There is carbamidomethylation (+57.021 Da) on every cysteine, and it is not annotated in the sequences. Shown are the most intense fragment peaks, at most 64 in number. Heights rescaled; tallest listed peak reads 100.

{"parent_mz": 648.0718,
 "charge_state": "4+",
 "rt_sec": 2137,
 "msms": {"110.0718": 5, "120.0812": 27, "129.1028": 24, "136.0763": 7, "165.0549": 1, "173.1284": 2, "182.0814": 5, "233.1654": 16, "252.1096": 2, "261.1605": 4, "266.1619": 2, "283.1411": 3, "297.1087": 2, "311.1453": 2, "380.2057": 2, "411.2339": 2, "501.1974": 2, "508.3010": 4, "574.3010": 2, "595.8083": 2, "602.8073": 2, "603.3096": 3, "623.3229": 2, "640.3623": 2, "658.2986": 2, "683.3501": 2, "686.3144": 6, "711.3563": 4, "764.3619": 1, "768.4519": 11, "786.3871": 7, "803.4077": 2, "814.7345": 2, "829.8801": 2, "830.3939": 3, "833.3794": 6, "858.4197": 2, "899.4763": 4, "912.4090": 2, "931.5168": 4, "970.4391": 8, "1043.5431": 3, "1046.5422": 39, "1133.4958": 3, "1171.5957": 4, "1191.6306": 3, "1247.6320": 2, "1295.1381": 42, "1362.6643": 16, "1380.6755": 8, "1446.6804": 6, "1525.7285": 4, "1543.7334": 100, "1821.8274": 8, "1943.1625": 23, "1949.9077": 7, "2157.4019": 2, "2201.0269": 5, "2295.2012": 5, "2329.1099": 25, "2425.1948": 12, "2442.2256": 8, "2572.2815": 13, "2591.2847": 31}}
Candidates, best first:
1) FLKNHKYDPGQKYHFGKFGDY (0.99)
Modified residues: none; Elemental formula: C124H169N31O31; Calculated mass: 2588.2601 Da; Error: -0.8 ppm; Explained intensity: 70%; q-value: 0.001
Matched peaks: {"y(1)": 182.0814, "y(2)": 297.1087, "y(4)": 501.1974, "y(6)": 686.3144, "y(7)": 833.3794, "y(8)": 970.4391, "y(9)": 1133.4958, "y(12)": 1446.6804, "y(13)": 1543.7334, "y(14)(2+)": 829.8801, "y(15)": 1821.8274, "y(16)": 1949.9077, "y(18)": 2201.0269, "y(19)": 2329.1099, "y(20)": 2442.2256, "y(20)(3+)": 814.7345, "b(2)": 261.1605, "b(5)": 640.3623, "b(6)": 768.4519, "b(7)": 931.5168, "b(8)": 1046.5422, "b(20)(3+)": 803.4077, "y(13)-18": 1525.7285, "y(20)-17": 2425.1948, "b(5)-17": 623.3229, "a(2)": 233.1654, "precursor(2+)": 1295.1381, "internal NH": 252.1096, "internal HK": 266.1619, "internal PGQ": 283.1411, "internal KNH": 380.2057, "internal PGQK": 411.2339, "internal KNHK": 508.3010, "internal PGQKY": 574.3010, "internal PGQKYH": 711.3563, "immonium H": 110.0718, "immonium F": 120.0812, "immonium Y": 136.0763}

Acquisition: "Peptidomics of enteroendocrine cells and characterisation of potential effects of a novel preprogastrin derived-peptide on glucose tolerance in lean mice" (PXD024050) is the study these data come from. The origin of the sample is Mus musculus. These are peptides measured without any protease digest. These spectra were measured on Q Exactive.